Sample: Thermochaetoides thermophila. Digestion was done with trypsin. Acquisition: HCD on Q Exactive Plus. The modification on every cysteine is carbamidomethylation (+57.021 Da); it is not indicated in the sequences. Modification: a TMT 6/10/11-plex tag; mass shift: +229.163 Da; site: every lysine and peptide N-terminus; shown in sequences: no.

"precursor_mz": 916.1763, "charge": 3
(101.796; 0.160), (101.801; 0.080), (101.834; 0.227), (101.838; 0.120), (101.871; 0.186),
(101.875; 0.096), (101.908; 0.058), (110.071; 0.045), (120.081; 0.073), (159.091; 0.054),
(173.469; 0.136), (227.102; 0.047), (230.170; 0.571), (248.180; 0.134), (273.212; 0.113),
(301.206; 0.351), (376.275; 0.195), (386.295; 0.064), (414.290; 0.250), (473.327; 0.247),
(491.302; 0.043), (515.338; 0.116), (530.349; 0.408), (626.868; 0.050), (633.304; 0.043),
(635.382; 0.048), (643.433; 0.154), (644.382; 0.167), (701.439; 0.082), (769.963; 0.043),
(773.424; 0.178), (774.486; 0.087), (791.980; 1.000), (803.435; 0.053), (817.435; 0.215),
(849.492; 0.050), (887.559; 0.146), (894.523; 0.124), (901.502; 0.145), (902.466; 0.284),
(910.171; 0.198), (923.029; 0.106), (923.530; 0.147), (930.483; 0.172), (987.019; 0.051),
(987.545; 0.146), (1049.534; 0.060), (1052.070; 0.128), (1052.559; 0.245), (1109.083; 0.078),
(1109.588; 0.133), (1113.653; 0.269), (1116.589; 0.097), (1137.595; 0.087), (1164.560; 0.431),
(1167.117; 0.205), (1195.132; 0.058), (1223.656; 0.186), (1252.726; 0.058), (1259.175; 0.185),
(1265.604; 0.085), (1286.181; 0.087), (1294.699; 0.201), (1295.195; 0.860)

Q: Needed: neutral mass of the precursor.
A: 2745.507 Da; that is (m/z − 1.00728) times 3.

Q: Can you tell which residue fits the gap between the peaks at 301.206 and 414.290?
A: The difference is 113.084, which corresponds to leucine or isoleucine (L/I), residue mass 113.084.

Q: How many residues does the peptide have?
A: The peptide has 20 residues.

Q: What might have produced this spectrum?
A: {"ALTEEEFDTLVRPELMIGPK": 0.99}

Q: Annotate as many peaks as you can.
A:
- 791.980: y12 2+
- 230.170: whole tag
- 1164.560: b8
- 530.349: y3
- 301.206: b1
- 902.466: b6
- 1113.653: y8
- 414.290: b2
- 473.327: y2
- 817.435: b12 2+
- 1167.117: y18 2+
- 910.171: precursor-H2O 3+
- 376.275: y1
- 1223.656: y19 2+
- 773.424: b5
- 930.483: b14 2+
- 644.382: b4
- 643.433: y4
- 923.530: y14 2+ isotope
- 987.545: y15 2+
- 887.559: y6
- 1109.588: b17 2+ isotope
- 1052.070: y16 2+
- 515.338: b3
- 273.212: a1
- 923.029: y14 2+
- 1116.589: y17 2+
- 1137.595: b18 2+
- 1265.604: b9
- 1109.083: b17 2+
- 120.081: imm F
- 386.295: a2
- 1049.534: b7
- 1252.726: y9-NH3
- 987.019: b15 2+
- 626.868: y9-NH3 2+
- 849.492: y13 2+
- 635.382: y9 2+
- 227.102: internal-PE

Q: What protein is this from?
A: fumarate hydratase (CTHT_0012530, G0S168, Chaetomium thermophilum), residues 521 to 540.

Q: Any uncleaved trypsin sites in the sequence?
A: Missed cleavages: none.

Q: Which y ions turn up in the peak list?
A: y1, y2, y3, y4, y6, y8, y9, y12, y13, y14, y15, y16, y17, y18 and y19.